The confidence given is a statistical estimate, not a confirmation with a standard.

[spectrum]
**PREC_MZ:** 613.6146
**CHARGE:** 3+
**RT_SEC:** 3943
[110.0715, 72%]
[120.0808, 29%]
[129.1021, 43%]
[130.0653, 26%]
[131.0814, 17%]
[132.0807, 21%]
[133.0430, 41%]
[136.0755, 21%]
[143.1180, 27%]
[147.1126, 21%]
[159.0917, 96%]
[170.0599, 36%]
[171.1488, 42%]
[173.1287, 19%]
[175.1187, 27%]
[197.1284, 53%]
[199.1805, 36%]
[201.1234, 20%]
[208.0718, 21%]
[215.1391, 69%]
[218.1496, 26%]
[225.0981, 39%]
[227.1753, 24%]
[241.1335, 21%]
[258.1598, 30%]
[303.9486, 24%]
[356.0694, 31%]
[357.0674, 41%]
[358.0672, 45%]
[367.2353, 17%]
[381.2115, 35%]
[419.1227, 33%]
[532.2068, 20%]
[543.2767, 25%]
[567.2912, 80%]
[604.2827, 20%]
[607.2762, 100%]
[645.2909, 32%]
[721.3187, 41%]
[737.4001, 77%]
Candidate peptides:
#1 LLC(cam)EELC(cam)SLNPM(ox)TDK: fairly confident
Modifications: carbamidomethylation on C3, carbamidomethylation on C7 and oxidation on M12; Molecular formula: C75H127N19O28S3; Precursor mass error: -2.2 ppm; Share of listed intensity explained: 24%; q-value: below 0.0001; Source protein: DIS3-like exonuclease 2 (Dis3l2, Q8CI75); Location: 445-459; Protein's organism: Mus musculus
Annotated peaks: {"y1": 147.1126, "y5": 607.2762, "y6": 721.3187, "b2": 227.1753, "b5": 645.2909, "y1-H2O": 129.1021, "y5-CH4SO": 543.2767, "a2": 199.1805, "immonium C(cam)": 133.0430}

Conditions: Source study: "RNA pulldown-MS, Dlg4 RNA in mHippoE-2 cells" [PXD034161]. Sample: Mus musculus. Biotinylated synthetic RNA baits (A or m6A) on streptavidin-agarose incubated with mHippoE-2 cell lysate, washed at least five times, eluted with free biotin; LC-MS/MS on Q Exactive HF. Experimental condition: strain: mHippoE-2; material: hippocampal cell line lysate; extract: RNA pulldown, streptavidin-agarose, biotin elution. Proteins were digested with trypsin. What were the spectra measured on? Q Exactive HF.